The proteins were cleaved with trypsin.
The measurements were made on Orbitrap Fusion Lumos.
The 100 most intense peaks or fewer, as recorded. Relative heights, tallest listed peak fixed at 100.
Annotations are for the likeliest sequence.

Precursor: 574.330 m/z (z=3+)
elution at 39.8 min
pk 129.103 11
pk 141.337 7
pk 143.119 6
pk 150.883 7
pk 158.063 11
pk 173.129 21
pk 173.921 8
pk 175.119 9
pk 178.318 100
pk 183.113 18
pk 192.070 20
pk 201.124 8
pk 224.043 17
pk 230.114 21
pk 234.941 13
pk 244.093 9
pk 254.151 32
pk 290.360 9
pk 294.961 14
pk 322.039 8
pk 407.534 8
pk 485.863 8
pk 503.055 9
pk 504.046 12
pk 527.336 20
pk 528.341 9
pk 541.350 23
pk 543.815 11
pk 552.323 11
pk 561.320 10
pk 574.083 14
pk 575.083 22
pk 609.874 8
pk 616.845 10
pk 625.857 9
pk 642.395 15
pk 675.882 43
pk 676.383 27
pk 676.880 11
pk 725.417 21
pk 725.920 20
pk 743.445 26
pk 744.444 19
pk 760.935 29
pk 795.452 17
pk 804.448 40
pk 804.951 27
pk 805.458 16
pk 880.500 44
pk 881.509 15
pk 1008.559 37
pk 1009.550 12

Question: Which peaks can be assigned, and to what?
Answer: 175.119: y1, 541.350: y5, 642.395: y6, 743.445: y7, 880.500: y8, 1008.559: y9, 561.320: y10^2, 675.882: y12^2, 725.417: y13^2, 760.935: y14^2, 804.448: y15^2, 201.124: b2, 552.323: y10-18^2, 616.845: y11-17^2, 795.452: y15-18^2, 183.113: b2-18, 254.151: b3-18, 173.129: a2, 230.114: TQ internal, 676.383: y12^2 iso1, 676.880: y12^2 iso2, 725.920: y13^2 iso1, 744.444: y7 iso1, 804.951: y15^2 iso1, 805.458: y15^2 iso2, 881.509: y8 iso1

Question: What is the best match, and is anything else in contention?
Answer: LSAVTQIQHTTPAVVR (99%)

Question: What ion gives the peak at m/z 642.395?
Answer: The peak at m/z 642.395 comes from y6, that is, the last 6 residues (TPAVVR), charge 1+.

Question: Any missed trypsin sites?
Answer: There are none.